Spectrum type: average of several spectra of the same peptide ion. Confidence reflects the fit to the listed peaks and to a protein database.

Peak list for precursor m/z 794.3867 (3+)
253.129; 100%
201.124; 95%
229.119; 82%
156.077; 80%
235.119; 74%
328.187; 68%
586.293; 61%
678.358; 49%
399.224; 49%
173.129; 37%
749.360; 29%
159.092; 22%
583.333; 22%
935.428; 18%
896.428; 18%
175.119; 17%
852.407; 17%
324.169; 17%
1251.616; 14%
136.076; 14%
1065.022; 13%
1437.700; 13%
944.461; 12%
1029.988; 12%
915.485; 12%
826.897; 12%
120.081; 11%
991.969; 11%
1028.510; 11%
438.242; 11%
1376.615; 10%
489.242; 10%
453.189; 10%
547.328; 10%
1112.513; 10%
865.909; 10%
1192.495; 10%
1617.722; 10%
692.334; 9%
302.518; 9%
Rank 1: DIVAIGC[Carbamidomethyl]HGQTVWHEPTGVAPH - 99%
Formula: C105H157N31O31S
Share of listed intensity explained: 71%
Species: Escherichia coli
Peak labels:
253.129; 100% "y2+"
201.124; 95% "a2+"
229.119; 82% "b2+"
156.077; 80% "y1+"
235.119; 74% "y2-H2O+"
328.187; 68% "b3+"
586.293; 61% "unassigned"
678.358; 49% "y7+"
399.224; 49% "b4+"
173.129; 37% "unassigned"
749.360; 29% "y14-H2O++"
159.092; 22% "imm. W"
583.333; 22% "unassigned"
935.428; 18% "y17++"
896.428; 18% "unassigned"
175.119; 17% "unassigned"
852.407; 17% "b15++"
324.169; 17% "y3+"
1251.616; 14% "b12+"
136.076; 14% "unassigned"
1065.022; 13% "b20++"
1437.700; 13% "b13+"
944.461; 12% "y9+"
1029.988; 12% "unassigned"
915.485; 12% "unassigned"
826.897; 12% "y15++"
120.081; 11% "unassigned"
991.969; 11% "y18++"
1028.510; 11% "unassigned"
438.242; 11% "unassigned"
1376.615; 10% "unassigned"
489.242; 10% "unassigned"
453.189; 10% "int WHE"
547.328; 10% "unassigned"
1112.513; 10% "unassigned"
865.909; 10% "unassigned"
1192.495; 10% "unassigned"
1617.722; 10% "unassigned"
692.334; 9% "unassigned"
302.518; 9% "unassigned"

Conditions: Organism(s): Escherichia coli. Fragment ions were generated by HCD.